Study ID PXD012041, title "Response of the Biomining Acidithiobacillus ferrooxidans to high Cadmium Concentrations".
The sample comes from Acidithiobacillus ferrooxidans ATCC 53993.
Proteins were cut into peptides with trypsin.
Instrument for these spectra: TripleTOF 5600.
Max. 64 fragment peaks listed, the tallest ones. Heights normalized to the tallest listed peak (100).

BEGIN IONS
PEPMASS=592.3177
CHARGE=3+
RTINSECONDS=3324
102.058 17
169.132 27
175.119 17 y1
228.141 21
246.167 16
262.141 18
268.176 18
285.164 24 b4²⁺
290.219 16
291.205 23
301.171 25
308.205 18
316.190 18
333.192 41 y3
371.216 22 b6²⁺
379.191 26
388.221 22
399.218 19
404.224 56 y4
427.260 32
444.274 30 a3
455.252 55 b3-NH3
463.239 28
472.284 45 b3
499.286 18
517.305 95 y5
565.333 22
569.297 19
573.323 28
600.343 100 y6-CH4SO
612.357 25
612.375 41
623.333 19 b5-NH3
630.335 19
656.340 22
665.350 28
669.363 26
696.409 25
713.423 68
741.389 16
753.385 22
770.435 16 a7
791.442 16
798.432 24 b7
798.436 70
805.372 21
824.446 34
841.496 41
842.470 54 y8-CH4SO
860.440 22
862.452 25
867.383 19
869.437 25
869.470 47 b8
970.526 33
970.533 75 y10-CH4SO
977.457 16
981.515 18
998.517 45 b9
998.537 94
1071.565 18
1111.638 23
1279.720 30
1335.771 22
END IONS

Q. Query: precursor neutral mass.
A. Computed: 1773.931 Da. Method: (m/z − 1.00728) × 3.

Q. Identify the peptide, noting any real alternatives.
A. {"(+144.10)-GRNPATGAEIM(+15.99)IAASR": "99%"}

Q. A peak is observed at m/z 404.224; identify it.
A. The m/z 404.224 peak is y4, meaning the last 4 residues (AASR), charge 1+.

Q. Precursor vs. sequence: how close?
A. The error is +2.0 ppm, given a calculated m/z of 592.3165.

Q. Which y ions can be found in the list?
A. y1, y3, y4 and y5.

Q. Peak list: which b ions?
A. b3, b4, b6, b7, b8 and b9.